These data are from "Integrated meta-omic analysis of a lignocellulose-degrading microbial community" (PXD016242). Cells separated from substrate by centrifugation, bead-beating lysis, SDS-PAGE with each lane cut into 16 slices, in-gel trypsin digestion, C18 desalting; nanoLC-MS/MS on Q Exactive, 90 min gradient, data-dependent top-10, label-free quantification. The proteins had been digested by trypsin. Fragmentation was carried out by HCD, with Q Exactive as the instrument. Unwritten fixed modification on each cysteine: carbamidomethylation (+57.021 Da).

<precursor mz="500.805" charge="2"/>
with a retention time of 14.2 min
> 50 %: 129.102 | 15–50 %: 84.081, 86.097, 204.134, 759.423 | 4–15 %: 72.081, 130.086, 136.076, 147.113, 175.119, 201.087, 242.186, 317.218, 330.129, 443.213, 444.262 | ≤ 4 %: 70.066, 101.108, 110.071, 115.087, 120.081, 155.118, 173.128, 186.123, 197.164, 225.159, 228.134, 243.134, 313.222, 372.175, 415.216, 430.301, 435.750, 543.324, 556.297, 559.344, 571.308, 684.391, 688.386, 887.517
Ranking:
1) LKAEELIGK [very high, 99%]
Mods: none
Calculated monoisotopic mass: 999.5964 Da
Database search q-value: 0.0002
Protein match: CRISPR-associated protein, TM1812 family (Cthe_3215, A3DKD1)
Order not shown by the fragments: none
Marked peaks:
84.081  Imm-K-NH3
86.097  Imm-L/I
101.108  Imm-K
129.102  y_1-H2O
130.086  y_1-NH3
147.113  y_1
186.123  y_2-H2O
201.087  internal AE
204.134  y_2
225.159  b_2-NH3
242.186  b_2
243.134  internal EL
313.222  b_3
317.218  y_3
330.129  internal AEE
372.175  internal EEL
430.301  y_4
435.750  y_8-NH3^2+
443.213  internal AEEL
444.262  y_8^2+
559.344  y_5
571.308  b_5
684.391  b_6
688.386  y_6
759.423  y_7
887.517  y_8